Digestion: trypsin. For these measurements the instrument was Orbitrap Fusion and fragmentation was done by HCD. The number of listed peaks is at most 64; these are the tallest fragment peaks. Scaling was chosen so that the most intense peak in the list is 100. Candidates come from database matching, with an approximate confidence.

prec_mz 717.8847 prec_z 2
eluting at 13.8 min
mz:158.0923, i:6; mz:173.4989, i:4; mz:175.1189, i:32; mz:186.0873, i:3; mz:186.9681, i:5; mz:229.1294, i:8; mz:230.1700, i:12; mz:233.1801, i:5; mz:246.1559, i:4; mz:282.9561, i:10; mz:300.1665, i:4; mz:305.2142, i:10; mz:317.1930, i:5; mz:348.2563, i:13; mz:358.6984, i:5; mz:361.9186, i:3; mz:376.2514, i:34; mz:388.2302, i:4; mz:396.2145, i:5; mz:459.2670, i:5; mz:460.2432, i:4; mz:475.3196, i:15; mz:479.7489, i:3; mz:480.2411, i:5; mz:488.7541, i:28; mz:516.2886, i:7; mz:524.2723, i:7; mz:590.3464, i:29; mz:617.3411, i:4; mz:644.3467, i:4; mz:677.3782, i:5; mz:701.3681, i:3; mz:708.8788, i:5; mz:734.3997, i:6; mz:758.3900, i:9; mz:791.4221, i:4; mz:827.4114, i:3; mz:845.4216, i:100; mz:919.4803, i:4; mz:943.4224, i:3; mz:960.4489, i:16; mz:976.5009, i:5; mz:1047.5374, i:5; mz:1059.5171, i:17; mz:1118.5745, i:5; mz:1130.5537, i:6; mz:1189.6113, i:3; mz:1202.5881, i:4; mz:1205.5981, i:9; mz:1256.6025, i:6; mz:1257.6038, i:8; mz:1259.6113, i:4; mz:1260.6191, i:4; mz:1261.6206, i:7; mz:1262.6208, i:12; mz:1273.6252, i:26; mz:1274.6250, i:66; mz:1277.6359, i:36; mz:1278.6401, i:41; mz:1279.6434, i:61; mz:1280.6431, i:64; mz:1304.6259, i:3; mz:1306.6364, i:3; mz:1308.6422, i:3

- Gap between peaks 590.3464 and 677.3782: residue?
  The gap equals 87.0318 and corresponds to serine (S), which has a residue mass of 87.0320.

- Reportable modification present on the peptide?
  Yes, list a TMTpro tag on the N-terminus.

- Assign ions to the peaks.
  [(175.1189, "y1 +R"), (246.1559, "y2 +A"), (317.1930, "y3 +A"), (388.2302, "y4 +A"), (459.2670, "y5 +A"), (516.2886, "y6 +G"), (644.3467, "y7 +Q"), (701.3681, "y8 +G"), (758.3900, "y9 +G"), (845.4216, "y10 +S"), (960.4489, "y11 +D"), (1059.5171, "y12 +V"), (376.2514, "b1 +(+304.21)-A"), (475.3196, "b2 +V"), (590.3464, "b3 +D"), (677.3782, "b4 +S"), (734.3997, "b5 +G"), (791.4221, "b6 +G"), (919.4803, "b7 +Q"), (976.5009, "b8 +G"), (1047.5374, "b9 +A"), (1118.5745, "b10 +A"), (1189.6113, "b11 +A"), (158.0923, "y1-NH3"), (229.1294, "y2-NH3"), (300.1665, "y3-NH3"), (827.4114, "y10-H2O"), (943.4224, "y11-NH3"), (348.2563, "a1"), (708.8788, "parent-H2O²⁺"), (186.0873, "int GQ"), (305.2142, "intact tag")]

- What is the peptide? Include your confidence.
  (+304.21)-AVDSGGQGAAAAR (confidence 0.99)

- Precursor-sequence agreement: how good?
  The error is +0.1 ppm, given a calculated m/z of 717.8846.

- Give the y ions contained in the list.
  y1, y2, y3, y4, y5, y6, y7, y8, y9, y10, y11 and y12.

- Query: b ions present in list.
  b1, b2, b3, b4, b5, b6, b7, b8, b9, b10 and b11.